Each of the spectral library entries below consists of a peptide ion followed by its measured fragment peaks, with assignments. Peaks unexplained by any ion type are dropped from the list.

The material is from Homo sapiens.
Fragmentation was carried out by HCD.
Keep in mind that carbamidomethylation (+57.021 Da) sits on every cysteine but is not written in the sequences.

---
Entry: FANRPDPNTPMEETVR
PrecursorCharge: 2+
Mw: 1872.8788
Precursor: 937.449
mz_array: [112.0874,120.0813,158.0930,175.1196,191.1186,212.1037,219.1137,257.1617,274.1885,333.1570,358.1442,375.2365,461.2636,472.2319,487.1874,489.2585,504.2795,684.3129,701.3392,861.4180,912.4386,962.4651,985.4896,1013.4833,1156.5404,1173.5603,1385.6403]
intensity_array: [29,80,36,231,51,35,57,26,31,31,40,85,47,55,32,161,92,43,999,108,25,26,29,66,30,622,42]
annotation: ["immonium R-17","immonium F","y1-17","y1","a2","int(PN)","b2","y2-17","y2","b3","int(PME)","y3","a4","b4-17","int(PMEE)","b4","y4","b6-17","b6","y7","b8","y8","a9","b9","y10-17","y10","y12"]
Confidence: near certain, 99%

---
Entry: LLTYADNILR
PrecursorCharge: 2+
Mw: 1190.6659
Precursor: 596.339
mz_array: [136.0754,175.1185,187.1441,197.1277,199.1800,215.1384,227.1749,237.1226,247.1075,265.1175,288.2015,310.2127,328.2215,336.1526,515.3291,530.7927,630.3560,701.3928,864.4550,948.4841,965.5016,1078.5851]
intensity_array: [176,247,49,166,999,371,449,369,53,78,82,92,75,48,394,56,186,671,436,141,885,106]
annotation: ["immonium Y","y1","int(LT-28)","int(LT-18)","a2","int(LT)","b2","int(TY-28)","int(TY-18)","int(TY)","y2","b3-18","b3","int(TYA)","y4","y9-18^2","y5","y6","y7","y8-17","y8","y9"]
Confidence: near certain, 99%

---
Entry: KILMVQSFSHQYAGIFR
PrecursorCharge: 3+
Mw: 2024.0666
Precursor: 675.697
mz_array: [110.0716,120.0809,175.1190,199.1805,217.1370,224.1752,227.1753,242.1860,245.1318,322.1877,492.2924,496.2583,563.3311,650.3497,656.8238,670.0215,711.8502,712.3430,720.8539,726.3934,770.3885,835.9081,836.4110,854.4505,883.9399,892.4514,948.9926,949.4921,991.5095,1078.5443,1225.6161,1312.6431,1440.6902]
intensity_array: [220,237,243,145,127,119,248,127,201,113,213,182,319,117,218,148,128,318,215,737,441,465,535,580,166,999,295,374,273,346,188,304,158]
annotation: ["immonium H","immonium F","y1","int(IL-28)","int(LM-28)","b2-18","int(IL)","b2","int(LM)","y2","y4","y8^2","y5","b11^2","y11^2","precursor-17^3","y12-18^2","y12-17^2","y12^2","y6","y13^2","y14^2","y14^2 isotope","y7","y15-17^2","y15^2","y16^2","y16^2 isotope","y8","y9","y10","y11","y12"]
Confidence: near certain, 99%

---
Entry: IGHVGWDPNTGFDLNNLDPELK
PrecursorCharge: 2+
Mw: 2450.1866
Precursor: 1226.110
mz_array: [110.0719,227.1029,237.1344,260.1981,294.1562,308.1725,340.1884,379.2469,407.2411,464.2642,486.2940,601.3224,622.3501,650.3425,714.4124,747.3545,765.3703,828.4479,942.4875,976.4636,1055.5684,1141.0569,1170.5956,1217.0978,1217.5863,1374.6808,1396.6409,1475.7300,1669.8174,1686.8427,1801.8649,1948.8967,2044.9779,2045.9327]
intensity_array: [101,96,49,193,47,439,101,112,288,91,999,118,57,205,44,51,668,51,37,51,110,76,46,61,123,75,74,47,44,416,95,49,119,85]
annotation: ["immonium H","int(PE)","int(HV)","y2","int(GHV)","b3","int(PEL)","a4","b4","b5","y4","y5","a6","b6","y6","b7-18","b7","y7","y8","b9","y9","y20^2","y10","precursor-18^2","precursor-17^2","y12","b13","y13","y15-17","y15","y16","b18-17","y18","b19-17"]
Confidence: near certain, 99%